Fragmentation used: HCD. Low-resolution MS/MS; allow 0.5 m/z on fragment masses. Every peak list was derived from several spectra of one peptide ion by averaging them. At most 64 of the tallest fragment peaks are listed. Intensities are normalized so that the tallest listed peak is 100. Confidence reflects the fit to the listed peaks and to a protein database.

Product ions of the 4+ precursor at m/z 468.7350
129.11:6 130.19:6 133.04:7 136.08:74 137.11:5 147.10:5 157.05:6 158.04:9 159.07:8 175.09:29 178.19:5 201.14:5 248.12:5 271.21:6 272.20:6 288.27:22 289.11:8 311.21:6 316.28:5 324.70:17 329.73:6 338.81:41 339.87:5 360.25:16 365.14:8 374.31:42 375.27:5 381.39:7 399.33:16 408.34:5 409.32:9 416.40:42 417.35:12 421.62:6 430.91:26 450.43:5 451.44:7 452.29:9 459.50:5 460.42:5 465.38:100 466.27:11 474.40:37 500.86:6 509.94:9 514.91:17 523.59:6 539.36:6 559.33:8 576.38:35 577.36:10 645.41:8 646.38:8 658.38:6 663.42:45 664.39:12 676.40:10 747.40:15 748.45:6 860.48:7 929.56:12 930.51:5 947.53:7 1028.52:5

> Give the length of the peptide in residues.
Residues: 17.

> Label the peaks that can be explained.
b10-H2O++ 465.38; immonium Y 136.08; y5+ 663.42; b8++ 374.31; y3+ 416.40; b7++ 338.81; b10++ 474.40; y4+ 576.38; y1+ 175.09; b9++ 430.91; y2+ 288.27; b11-H2O++ 514.91; y3-NH3+ 399.33; b8+ 747.40; y3+ 13C 417.35; b10-H2O+ 929.56; y5+ 13C 664.39; y4+ 13C 577.36; b7+ 676.40; b5+ 452.29; y5-NH3+ 646.38; y5-H2O+ 645.41; y4-NH3+ 559.33; b9+ 860.48; b10+ 947.53; y2-NH3+ 271.21; b8+ 13C 748.45; b6+ 539.36; a4+ 311.21; b10-H2O+ 13C 930.51

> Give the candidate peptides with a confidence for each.
SGGHISHALSVYSC(+57.02)QLR
Match confidence: 99%
Close rivals: none found

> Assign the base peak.
m/z 465.38 is identified as b10-H2O++, representing the first 10 residues (SGGHISHALS), charge 2+ after loss of water.

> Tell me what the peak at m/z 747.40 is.
m/z 747.40: b8+, the first 8 residues (SGGHISHA), charge 1+.

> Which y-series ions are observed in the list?
y1, y2, y3, y4 and y5.

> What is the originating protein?
Methionine S-methyltransferase (MMT1, Q8W519), residues 356 to 372.